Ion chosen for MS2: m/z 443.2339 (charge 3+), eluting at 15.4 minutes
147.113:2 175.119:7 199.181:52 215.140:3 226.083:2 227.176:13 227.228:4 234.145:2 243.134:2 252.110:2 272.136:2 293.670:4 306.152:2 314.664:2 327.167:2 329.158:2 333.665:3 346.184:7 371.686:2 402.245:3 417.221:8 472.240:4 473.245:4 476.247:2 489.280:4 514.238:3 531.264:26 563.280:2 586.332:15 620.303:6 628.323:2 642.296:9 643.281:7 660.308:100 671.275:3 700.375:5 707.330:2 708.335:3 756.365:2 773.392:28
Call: KNTFHNPSVQR
Match confidence: 90%
Modifications: none | Precursor mass error: +0.4 ppm | Share of listed intensity explained: 13% | Order not fixed by the main ion series: K1-H5, V9-Q10
Fragment assignments:
y1	175.119
y5²⁺	293.670
b5-NH3²⁺	306.152
b5²⁺	314.664
b3-NH3	327.167
b6²⁺	371.686
y3	402.245
y4	489.280
y5	586.332
b5	628.323
y6	700.375

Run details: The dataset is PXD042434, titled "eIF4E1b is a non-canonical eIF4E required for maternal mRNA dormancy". The origin of the sample is Danio rerio. Proteolysis: trypsin. Precursors were fragmented using HCD.